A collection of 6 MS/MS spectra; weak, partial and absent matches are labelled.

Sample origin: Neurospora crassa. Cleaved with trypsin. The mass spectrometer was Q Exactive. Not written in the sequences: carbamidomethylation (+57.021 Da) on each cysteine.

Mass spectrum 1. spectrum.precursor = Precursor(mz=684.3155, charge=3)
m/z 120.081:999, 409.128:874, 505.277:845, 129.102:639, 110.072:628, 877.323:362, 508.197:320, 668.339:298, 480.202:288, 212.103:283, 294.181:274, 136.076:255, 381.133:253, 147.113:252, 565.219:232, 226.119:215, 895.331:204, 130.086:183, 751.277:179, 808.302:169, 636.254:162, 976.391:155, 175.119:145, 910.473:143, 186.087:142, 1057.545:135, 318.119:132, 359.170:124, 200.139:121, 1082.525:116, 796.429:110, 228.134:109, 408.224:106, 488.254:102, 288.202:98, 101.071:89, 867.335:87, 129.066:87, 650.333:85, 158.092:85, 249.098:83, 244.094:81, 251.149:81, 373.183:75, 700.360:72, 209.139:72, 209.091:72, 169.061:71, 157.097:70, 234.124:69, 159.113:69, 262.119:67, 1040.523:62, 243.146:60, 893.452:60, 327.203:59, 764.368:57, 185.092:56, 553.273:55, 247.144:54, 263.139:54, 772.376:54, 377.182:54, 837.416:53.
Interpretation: [Gln->pyro-Glu]-QCHVGADGSVFNKYPNFK
How sure: 0.99
Mods: cyclisation to pyroglutamate on the N-terminus
Monoisotopic mass: 2049.9367 Da
Backbone bonds with an ion: 15 of 17
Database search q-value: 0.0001
Protein: Phosphotransferase (emp-1, V5IP98)
Fragment annotation:
101.07 → imm(Q)
110.07 → imm(H)
120.08 → imm(F)
129.07 → GA internal
129.10 → y1-H2O
130.09 → y1-NH3
136.08 → imm(Y)
147.11 → y1
157.10 → VG internal
212.10 → PN internal
228.13 → VGA internal
234.12 → FN-CO internal
243.15 → NK internal
244.09 → GAD internal
247.14 → VF internal
262.12 → FN internal
294.18 → y2
359.17 → PNF internal
381.13 → a3
408.22 → y3
409.13 → b3
480.20 → a4
488.25 → y4-NH3
505.28 → y4
508.20 → b4
553.27 → FNKY internal
565.22 → b5
636.25 → b6
668.34 → y5
751.28 → b7
772.38 → y14^2+
796.43 → y6
808.30 → b8
867.34 → a9
877.32 → b9-H2O
893.45 → y7-NH3
895.33 → b9
910.47 → y7
976.39 → b10-H2O
1040.52 → y8-NH3
1057.55 → y8

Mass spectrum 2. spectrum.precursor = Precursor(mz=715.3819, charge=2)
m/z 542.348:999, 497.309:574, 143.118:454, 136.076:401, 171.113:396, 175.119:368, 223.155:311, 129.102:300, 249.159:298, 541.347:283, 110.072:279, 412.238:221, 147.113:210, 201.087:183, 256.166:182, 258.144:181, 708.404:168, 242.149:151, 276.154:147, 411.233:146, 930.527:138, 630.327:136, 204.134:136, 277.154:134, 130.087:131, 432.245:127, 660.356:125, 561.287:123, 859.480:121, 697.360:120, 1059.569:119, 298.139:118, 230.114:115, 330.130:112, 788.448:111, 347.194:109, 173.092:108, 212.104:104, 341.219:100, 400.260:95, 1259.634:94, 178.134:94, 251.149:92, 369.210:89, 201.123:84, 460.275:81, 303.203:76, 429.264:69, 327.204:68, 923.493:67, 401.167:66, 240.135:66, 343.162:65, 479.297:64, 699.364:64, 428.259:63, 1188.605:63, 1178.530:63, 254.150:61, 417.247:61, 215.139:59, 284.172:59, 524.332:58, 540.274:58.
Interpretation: AVAEEAAKVEGVEK
How sure: 0.99
Mods: none
Monoisotopic mass: 1428.7460 Da
Backbone bonds with an ion: 11 of 13
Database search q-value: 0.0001
Protein: Probable electron transfer flavoprotein subunit alpha (NCU08004, Q7RVY2)
Fragment annotation:
129.10 → y1-H2O
130.09 → y1-NH3
143.12 → a2
147.11 → y1
171.11 → b2
242.15 → b3
258.14 → y2-H2O
276.15 → y2
330.13 → AEE internal
401.17 → AEEA internal
432.25 → y4
561.29 → y5
630.33 → y12^2+
660.36 → y6
788.45 → y7
859.48 → y8
930.53 → y9
1059.57 → y10
1188.61 → y11
1259.63 → y12

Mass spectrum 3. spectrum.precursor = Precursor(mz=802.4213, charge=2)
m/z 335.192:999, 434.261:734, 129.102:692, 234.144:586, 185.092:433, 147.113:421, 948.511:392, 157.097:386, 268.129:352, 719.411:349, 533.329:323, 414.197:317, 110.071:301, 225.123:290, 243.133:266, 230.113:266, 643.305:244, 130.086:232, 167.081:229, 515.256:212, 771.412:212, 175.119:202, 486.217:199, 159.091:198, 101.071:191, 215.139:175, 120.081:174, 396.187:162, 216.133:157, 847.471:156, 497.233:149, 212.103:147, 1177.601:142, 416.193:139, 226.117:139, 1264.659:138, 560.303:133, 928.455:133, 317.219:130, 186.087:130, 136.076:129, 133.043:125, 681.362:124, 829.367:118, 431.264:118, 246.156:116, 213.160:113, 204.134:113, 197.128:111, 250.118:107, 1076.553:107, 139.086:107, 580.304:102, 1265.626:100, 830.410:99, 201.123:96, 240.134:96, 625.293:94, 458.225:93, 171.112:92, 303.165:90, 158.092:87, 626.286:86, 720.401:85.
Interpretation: [Acetyl]-SLPSTQTQWVVTSK
How sure: 0.99
Mods: acetylation on the N-terminus
Monoisotopic mass: 1602.8253 Da
Backbone bonds with an ion: 12 of 13
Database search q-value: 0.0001
Protein: Zinc-containing alcohol dehydrogenase (mig-6, Q7S0R4)
Fragment annotation:
101.07 → imm(Q)
129.10 → y1-H2O
130.09 → y1-NH3
147.11 → y1
157.10 → PS-CO internal
159.09 → imm(W)
167.08 → PS-H2O internal
185.09 → PS internal
201.12 → VT internal
212.10 → TQ-H2O internal
215.14 → a2
216.13 → y2-H2O
225.12 → b2-H2O
230.11 → TQ internal
234.14 → y2
243.13 → b2
335.19 → y3
414.20 → PSTQ internal
416.19 → TQW internal
434.26 → y4
533.33 → y5
580.30 → y10-H2O^2+
643.31 → PSTQTQ internal
681.36 → y12^2+
719.41 → y6
847.47 → y7
948.51 → y8
1076.55 → y9
1177.60 → y10
1264.66 → y11

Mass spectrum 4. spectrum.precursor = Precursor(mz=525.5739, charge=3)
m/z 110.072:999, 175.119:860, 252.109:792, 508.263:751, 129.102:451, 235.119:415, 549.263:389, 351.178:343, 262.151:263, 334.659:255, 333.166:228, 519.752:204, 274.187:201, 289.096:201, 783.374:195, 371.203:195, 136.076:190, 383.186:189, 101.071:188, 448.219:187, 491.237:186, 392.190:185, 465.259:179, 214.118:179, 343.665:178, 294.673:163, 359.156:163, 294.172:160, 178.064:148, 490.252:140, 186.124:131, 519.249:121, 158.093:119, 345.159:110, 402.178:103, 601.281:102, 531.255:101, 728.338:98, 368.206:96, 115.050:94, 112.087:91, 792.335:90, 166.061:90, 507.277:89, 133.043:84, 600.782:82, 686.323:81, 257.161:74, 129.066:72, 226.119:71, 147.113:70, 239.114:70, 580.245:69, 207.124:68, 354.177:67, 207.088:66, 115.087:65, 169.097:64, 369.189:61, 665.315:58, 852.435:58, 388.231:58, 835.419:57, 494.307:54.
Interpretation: CQIM[Oxidation]KDPHTGESR
How sure: 0.99
Mods: oxidation on M4
Monoisotopic mass: 1573.6977 Da
Backbone bonds with an ion: 8 of 12
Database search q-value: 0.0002
Protein: RRM domain-containing protein (NCU04164, V5IPH9)
Fragment annotation:
101.07 → imm(Q)
110.07 → imm(H)
112.09 → imm(R-NH3)
133.04 → a1
158.09 → y1-NH3
175.12 → y1
262.15 → y2
289.10 → b2
334.66 → y6-H2O^2+
343.67 → y6^2+
383.19 → y7-H2O^2+
392.19 → y7^2+
402.18 → b3
448.22 → y4
531.26 → y5-H2O
549.26 → y5
686.32 → y6
728.34 → b6-CH4SO
783.37 → y7
792.34 → b6

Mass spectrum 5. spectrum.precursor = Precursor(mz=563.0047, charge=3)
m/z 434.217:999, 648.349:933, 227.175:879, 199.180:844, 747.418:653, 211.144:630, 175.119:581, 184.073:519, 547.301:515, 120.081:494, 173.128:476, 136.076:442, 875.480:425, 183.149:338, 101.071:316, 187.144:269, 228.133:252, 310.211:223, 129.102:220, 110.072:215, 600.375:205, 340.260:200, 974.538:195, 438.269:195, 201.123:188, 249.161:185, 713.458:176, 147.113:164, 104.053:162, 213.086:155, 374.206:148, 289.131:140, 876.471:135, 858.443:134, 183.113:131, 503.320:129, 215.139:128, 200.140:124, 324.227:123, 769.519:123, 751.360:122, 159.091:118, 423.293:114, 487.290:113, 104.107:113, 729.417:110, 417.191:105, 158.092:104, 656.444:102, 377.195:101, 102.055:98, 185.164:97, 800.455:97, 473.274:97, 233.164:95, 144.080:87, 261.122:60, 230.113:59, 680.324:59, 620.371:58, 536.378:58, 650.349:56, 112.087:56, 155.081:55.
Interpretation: LLIYPLVQVTLGAMR
How sure: 0.99
Mods: none
Monoisotopic mass: 1685.9902 Da
Backbone bonds with an ion: 12 of 14
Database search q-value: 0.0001
Protein: Ribosome assembly protein Noc2 (NCU02066, Q7SEZ7)
Fragment annotation:
101.07 → imm(Q)
104.05 → imm(M)
112.09 → imm(R-NH3)
136.08 → imm(Y)
158.09 → y1-NH3
173.13 → VT-CO internal
175.12 → y1
183.11 → VT-H2O internal
183.15 → PL-CO internal
187.14 → TL-CO internal
199.18 → a2
200.14 → VQ-CO internal
201.12 → VT internal
211.14 → PL internal
215.14 → TL internal
227.18 → b2
228.13 → VQ internal
261.12 → YP internal
289.13 → y2-NH3
310.21 → PLV internal
340.26 → b3
374.21 → IYP internal
377.20 → y3
417.19 → y4-NH3
434.22 → y4
438.27 → PLVQ internal
473.27 → YPLV internal
487.29 → LIYP internal
503.32 → b4
547.30 → y5
600.38 → b5
648.35 → y6
713.46 → b6
747.42 → y7
858.44 → y8-NH3
875.48 → y8
974.54 → y9

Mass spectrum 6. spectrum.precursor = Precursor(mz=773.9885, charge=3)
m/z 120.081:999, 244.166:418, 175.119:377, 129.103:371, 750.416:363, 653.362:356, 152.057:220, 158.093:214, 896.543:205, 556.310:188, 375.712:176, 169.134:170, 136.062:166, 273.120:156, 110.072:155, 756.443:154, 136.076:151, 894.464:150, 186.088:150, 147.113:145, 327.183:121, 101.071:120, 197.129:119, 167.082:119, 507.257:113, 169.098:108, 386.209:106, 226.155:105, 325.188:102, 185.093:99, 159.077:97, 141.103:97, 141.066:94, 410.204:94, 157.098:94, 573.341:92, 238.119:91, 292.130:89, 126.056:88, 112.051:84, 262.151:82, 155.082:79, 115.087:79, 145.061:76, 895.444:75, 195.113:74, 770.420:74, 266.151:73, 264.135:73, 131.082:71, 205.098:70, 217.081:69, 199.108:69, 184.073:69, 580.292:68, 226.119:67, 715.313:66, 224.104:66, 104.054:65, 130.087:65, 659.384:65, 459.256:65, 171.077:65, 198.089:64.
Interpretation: SGFGDDGFGSGS[Phospho]QFGSPPPSQPK
How sure: 0.55
Runners-up: SGFGDDGFGS[Phospho]GSQFGSPPPSQPK, probability 0.30; another sequence or form, probability 0.15
The fragments leave the site open.
Protein: EF hand domain-containing protein (NCU09469, Q7SC12)
Fragment annotation, assuming the first:
101.07 → imm(Q)
120.08 → imm(F)
129.10 → y1-H2O
130.09 → y1-NH3
145.06 → b2
147.11 → y1
226.16 → y2-H2O
244.17 → y2
264.14 → a3
292.13 → b3
327.18 → y6^2+
375.71 → y7^2+
410.20 → PPSQ internal
459.26 → y4
507.26 → PPPSQ internal
556.31 → y5
653.36 → y6
750.42 → y7
894.46 → y9